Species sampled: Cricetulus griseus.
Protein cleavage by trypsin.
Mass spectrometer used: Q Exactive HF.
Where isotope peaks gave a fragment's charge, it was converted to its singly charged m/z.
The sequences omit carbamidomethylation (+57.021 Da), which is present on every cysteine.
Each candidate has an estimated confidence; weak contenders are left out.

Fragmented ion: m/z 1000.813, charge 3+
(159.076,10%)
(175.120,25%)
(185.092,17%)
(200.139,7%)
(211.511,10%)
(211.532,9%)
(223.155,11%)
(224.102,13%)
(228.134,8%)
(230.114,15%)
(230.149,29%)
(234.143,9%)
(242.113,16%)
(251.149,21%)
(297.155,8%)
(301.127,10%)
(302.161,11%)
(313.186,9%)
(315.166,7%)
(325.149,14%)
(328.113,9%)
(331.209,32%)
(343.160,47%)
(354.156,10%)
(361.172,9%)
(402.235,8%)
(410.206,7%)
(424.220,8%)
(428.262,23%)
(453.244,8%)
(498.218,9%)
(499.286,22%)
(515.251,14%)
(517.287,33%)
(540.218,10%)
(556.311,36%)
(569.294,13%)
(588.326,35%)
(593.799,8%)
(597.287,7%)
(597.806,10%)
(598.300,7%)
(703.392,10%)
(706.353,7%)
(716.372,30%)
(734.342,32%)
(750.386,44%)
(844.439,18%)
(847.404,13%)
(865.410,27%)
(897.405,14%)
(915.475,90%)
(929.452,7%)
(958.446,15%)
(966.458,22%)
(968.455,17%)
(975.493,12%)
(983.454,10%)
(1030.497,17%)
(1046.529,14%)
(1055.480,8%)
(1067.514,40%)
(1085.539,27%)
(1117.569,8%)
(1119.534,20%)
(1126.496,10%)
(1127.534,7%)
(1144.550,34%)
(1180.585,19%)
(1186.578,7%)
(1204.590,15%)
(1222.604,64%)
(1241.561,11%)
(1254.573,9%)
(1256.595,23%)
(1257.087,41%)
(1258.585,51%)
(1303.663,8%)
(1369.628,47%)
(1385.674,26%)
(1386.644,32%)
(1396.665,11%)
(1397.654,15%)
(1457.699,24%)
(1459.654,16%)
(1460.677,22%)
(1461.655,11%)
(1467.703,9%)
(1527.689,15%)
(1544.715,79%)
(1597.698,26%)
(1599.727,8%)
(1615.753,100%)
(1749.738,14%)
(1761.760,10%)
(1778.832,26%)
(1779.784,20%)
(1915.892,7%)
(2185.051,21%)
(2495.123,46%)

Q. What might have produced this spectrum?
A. {"ASTTKPDDLGVHYASAQNNDAQQAWGVR": "near certain, 99%"}

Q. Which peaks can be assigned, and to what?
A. 1615.75 = y15, 915.48 = y8, 1544.72 = y14, 1222.60 = b12, 1258.59 = y11, 1369.63 = y12-NH3, 343.16 = b4-H2O, 2495.12 = y23-NH3, 1257.09 = y23++ 13C, 588.33 = y5, 1144.55 = y10, 517.29 = y4, 1386.64 = y12, 331.21 = y3, 716.37 = y6, 230.15 = TK internal, 1085.54 = b11, 1778.83 = y16, 1385.67 = b13, 175.12 = y1, 1457.70 = y13, 1256.60 = y23++, 2185.05 = y20, 844.44 = y7, 968.46 = b10-H2O, 1030.50 = y9, 242.11 = b3-H2O, 958.45 = y17++, 230.11 = ASA internal, 1204.59 = b12-H2O, 1527.69 = y14-NH3, 569.29 = b6-NH3, 1241.56 = y11-NH3, 301.13 = HY internal, 159.08 = b2, 1761.76 = y16-NH3, 498.22 = PDDLG internal, 328.11 = PDD internal, 361.17 = b4, 597.29 = PDDLGV internal, 1127.53 = y10-NH3, 929.45 = b9, 1915.89 = y17

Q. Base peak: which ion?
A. m/z 1615.753 is labelled y15, which refers to the last 15 residues (ASAQNNDAQQAWGVR), charge 1+.

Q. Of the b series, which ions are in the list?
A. b2, b4, b9, b11, b12 and b13.

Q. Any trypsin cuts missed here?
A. Zero missed sites.